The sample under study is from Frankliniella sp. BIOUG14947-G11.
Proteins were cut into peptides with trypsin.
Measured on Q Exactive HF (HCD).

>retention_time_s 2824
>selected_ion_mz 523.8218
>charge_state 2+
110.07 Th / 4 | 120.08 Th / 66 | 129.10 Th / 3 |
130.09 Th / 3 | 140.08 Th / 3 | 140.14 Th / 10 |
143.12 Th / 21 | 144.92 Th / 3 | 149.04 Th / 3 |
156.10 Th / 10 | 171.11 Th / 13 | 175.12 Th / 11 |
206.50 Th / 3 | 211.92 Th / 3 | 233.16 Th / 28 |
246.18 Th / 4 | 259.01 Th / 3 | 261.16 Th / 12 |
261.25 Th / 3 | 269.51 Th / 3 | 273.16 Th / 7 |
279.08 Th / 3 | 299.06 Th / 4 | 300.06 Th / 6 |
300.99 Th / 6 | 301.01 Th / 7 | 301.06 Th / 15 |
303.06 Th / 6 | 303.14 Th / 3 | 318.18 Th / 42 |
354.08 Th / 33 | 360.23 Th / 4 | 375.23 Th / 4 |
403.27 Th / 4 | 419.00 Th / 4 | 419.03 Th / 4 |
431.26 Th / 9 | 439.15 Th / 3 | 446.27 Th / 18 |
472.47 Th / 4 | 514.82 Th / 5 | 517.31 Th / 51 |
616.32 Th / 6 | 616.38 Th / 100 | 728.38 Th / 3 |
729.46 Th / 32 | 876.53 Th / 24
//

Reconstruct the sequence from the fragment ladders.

The 2+ precursor at m/z 523.8218 corresponds to a neutral mass of 1045.629 Da.

Series: y; read from: C-terminus; start: water plus a proton (19.018):
y1 175.12: +156.10 = R
y(n) 375.23: +200.11 = maybe L/I + S, or T + V; order not shown
y(n) 446.27: +71.04 = A
y(n) 517.31: +71.04 = A
y(n) 616.38: +99.07 = V
y(n) 729.46: +113.08 = L/I
y(n) 876.53: +147.07 = F
Last y ion to whole peptide (MH+): 170.11 = maybe A + V, or G + L/I; order not shown

The b ions, taken from the N-terminus, build up from a proton (1.007):
b2 171.11: +170.10 = maybe A + V, or G + L/I; order not shown
b3 318.18: +147.07 = F
b4 431.26: +113.08 = L/I

That gives [170.10 Da]FLVAA[200.11 Da]R; these steps do not settle the rest. L stands for leucine or isoleucine, which have the same mass.

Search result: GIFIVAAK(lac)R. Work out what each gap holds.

170.10 = GI (calculated 170.106)
200.11 = K(lac) (calculated 200.116)
Its calculated mass is 1045.628 Da, and the precursor gives 1045.629.

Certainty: 0.90
Peak identities: 120.08 (imm. F); 143.12 (a2); 171.11 (b2); 175.12 (y1); 233.16 (int(IF-CO)); 261.16 (int(IF)); 318.18 (b3); 360.23 (int(FIV)); 375.23 (y2); 403.27 (a4); 431.26 (b4); 446.27 (y3); 514.82 (prec-H2O++); 517.31 (y4); 616.38 (y5); 729.46 (y6); 876.53 (y7)